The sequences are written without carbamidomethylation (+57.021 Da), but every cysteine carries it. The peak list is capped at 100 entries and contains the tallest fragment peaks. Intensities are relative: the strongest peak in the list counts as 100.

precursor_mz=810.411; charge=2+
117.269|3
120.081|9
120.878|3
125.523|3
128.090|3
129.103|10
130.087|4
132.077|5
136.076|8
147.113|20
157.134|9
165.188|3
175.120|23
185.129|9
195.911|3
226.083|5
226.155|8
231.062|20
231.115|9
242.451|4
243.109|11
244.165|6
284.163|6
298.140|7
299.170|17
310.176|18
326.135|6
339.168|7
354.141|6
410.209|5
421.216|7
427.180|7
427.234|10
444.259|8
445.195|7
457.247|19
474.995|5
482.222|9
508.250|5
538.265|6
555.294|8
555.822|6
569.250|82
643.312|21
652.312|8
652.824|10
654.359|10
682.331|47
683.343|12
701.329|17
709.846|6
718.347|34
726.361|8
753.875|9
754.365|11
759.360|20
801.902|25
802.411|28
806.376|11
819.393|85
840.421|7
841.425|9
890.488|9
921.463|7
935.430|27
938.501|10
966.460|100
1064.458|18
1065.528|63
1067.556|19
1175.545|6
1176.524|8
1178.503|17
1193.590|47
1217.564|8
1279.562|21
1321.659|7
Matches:
1. LANQQVFHISCFR, probability 99%
Mods: only the fixed ones; Chemical formula: C72H110N22O19S; Calculated monoisotopic mass: 1618.8038 Da; Share of listed intensity explained: 57%; Cleavages seen: 11 of 12; Neutral mass: 1618.807 Da
Interpreted peaks: 966.46 y7, 819.39 y6, 569.25 y4, 1065.53 y8, 682.33 y5, 1193.59 y9, 718.35 y11++, 801.90 precursor-NH3++, 175.12 y1, 299.17 b3, 243.11 internal NQ, 938.50 b8, 427.23 b4, 654.36 b6, 652.82 y10-NH3++, 185.13 b2, 482.22 y3, 120.08 immonium F, 157.13 a2, 753.88 y12++, 555.29 b5, 652.31 y10-H2O++, 1321.66 y10, 921.46 b8-NH3, 538.27 b5-NH3, 709.85 y11-NH3++, 410.21 b4-NH3

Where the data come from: The sample under study is from Homo sapiens. Sample details: run type: fraction series; strain: MHCC97H; material: cells; health: hepatocellular carcinoma; method: Q Exactive, data-dependent LC-MS/MS; fraction: fraction 16. Fragmentation used: HCD.